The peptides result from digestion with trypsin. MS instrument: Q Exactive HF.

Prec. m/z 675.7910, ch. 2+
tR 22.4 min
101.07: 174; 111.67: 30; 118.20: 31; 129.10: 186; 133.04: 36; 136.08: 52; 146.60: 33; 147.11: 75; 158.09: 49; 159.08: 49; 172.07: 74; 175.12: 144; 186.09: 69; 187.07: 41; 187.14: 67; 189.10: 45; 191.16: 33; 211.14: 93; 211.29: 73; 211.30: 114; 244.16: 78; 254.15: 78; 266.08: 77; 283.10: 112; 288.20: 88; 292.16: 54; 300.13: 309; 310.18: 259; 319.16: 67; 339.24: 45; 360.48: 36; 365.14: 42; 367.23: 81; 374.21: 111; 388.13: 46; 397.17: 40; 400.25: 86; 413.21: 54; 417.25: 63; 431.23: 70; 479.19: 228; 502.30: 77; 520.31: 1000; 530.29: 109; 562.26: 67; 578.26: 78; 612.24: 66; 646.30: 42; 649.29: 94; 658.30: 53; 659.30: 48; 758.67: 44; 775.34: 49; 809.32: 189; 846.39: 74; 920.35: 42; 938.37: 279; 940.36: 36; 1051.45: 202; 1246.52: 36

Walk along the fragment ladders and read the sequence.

Converting the precursor at m/z 675.7910 (2+) to neutral mass gives 1349.567 Da.

With water plus a proton (19.018) as the starting point, the y ladder from the C-terminus reads:
y1 147.11: +128.09 = K
y3 319.16: +172.05 = a gap (could be D + G, in either order)
y4 479.19: +160.03 = C(+57.02)
y5 578.26: +99.07 = V
y6 649.29: +71.03 = A
y7 809.32: +160.03 = C(+57.02)
y8 938.37: +129.05 = E
y9 1051.45: +113.08 = L/I
Taking the last y ion from MH+ leaves 299.12 = residues not identified by this step

b series, reading in from the N-terminus, initial value a proton (1.007):
b2 172.07: +171.06 = a gap (could be G + N, in either order)
b3 300.13: +128.06 = Q
b4 413.21: +113.08 = L/I

That gives [171.06 Da]QLEC[Carbamidomethyl]AVC[Carbamidomethyl][172.05 Da]K; these steps do not settle the rest. I and L are not distinguished.

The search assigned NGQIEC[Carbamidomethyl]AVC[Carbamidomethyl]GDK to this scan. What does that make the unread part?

NG accounts for the 171.06 gap (calc. 171.064).
GD accounts for the 172.05 gap (calc. 172.048).
Whole peptide: calculated 1349.570 Da, measured 1349.567.

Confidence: confident, 99%
Annotated peaks:
147.11,y1
319.16,y3
479.19,y4
578.26,y5
649.29,y6
809.32,y7
938.37,y8
1051.45,y9
172.07,b2
300.13,b3
413.21,b4
129.10,y1-H2O
920.35,y8-H2O
283.10,b3-NH3
101.07,immonium Q
133.04,immonium C(cam)